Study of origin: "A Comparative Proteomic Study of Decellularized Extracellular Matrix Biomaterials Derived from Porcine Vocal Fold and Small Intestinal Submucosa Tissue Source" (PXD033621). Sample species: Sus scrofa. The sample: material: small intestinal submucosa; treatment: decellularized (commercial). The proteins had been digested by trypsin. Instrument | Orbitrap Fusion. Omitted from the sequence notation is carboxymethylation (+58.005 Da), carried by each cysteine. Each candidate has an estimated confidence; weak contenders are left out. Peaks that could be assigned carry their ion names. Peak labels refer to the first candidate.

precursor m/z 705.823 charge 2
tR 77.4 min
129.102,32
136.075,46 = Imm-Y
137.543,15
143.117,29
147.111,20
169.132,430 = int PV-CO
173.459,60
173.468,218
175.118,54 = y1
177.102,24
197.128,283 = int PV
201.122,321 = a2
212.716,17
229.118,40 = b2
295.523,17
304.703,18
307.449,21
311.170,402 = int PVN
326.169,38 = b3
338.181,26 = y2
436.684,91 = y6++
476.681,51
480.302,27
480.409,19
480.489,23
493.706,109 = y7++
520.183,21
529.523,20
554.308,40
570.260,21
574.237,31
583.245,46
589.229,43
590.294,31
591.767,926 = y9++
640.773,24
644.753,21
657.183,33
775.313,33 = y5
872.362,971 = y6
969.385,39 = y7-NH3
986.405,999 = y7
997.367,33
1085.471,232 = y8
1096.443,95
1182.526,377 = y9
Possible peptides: {"DIPVNPM(+31.99)CIYR": "90%"}
Molecular formula: C60H95N15O20S2
Bonds covered: 7 of 10